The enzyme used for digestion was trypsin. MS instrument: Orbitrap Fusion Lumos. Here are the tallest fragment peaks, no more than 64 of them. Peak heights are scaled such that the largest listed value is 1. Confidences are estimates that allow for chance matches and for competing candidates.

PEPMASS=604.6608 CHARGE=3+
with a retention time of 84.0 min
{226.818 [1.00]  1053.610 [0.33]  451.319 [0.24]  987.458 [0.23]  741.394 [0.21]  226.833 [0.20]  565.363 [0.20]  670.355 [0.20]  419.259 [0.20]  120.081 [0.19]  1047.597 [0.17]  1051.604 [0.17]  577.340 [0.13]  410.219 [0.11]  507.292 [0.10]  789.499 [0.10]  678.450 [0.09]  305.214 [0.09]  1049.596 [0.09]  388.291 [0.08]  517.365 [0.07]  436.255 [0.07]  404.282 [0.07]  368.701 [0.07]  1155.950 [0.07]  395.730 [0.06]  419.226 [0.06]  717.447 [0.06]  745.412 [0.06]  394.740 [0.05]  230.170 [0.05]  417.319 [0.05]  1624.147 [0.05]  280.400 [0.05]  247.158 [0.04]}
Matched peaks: 451.319 [y1 +K(tmtpro)] | 565.363 [y2 +N] | 678.450 [y3 +I] | 436.255 [b1 +(tmtpro)-M] | 507.292 [b2 +A] | 670.355 [b3 +Y] | 741.394 [b4 +A] | 987.458 [b6 +MD] | 120.081 [immonium F] | 305.214 [intact tag]
Sequences that fit:
  (tmtpro)-MAYAMDFINK(tmtpro), firm, 99%
Molecular formula: C70[13C]14H132N14[15N]4O21S2
Calculated mass: 1810.9607 Da
Precursor mass error: -0.1 ppm
Bonds covered: 8 of 9
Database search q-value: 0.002
Neutral mass: 1810.961 Da
Residues whose order the peaks leave open: M5-D6